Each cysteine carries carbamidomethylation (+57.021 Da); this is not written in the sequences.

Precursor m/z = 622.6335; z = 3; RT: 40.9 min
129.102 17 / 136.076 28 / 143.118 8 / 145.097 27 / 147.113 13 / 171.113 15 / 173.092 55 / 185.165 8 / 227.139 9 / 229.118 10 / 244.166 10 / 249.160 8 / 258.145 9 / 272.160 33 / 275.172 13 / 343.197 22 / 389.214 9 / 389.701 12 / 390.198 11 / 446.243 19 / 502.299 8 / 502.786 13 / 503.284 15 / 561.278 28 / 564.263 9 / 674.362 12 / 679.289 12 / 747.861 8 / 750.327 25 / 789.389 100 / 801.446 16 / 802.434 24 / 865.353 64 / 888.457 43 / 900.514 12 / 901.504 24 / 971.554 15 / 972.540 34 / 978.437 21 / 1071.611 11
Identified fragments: 147.113: y1 +K, 564.263: y5, 679.289: y6 +D, 750.327: y7 +A, 865.353: y8 +D, 978.437: y9 +I, 561.278: b5, 674.362: b6 +I, 789.389: b7 +D, 888.457: b8 +V, 129.102: y1-H2O
First choice: REGFAIDVIDADNDSTK (prob. 99%)
Mods: none
Share of listed intensity explained: 42%
Taxon: Cupriavidus necator
Observed mass: 1864.879 Da

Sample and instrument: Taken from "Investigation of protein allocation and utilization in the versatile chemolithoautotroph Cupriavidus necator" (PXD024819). Sample: Cupriavidus necator H16. Conditions of this sample: strain: H16 (DSM 428); genome: GCA_000009285.2; material: whole cells; setting: chemostat steady state; medium: minimal medium, ammonium limitation (fructose carbon source); dilution rate: 0.20 per hour. Proteolytic enzyme: trypsin. Acquisition details: instrument Q Exactive HF, fragmentation HCD.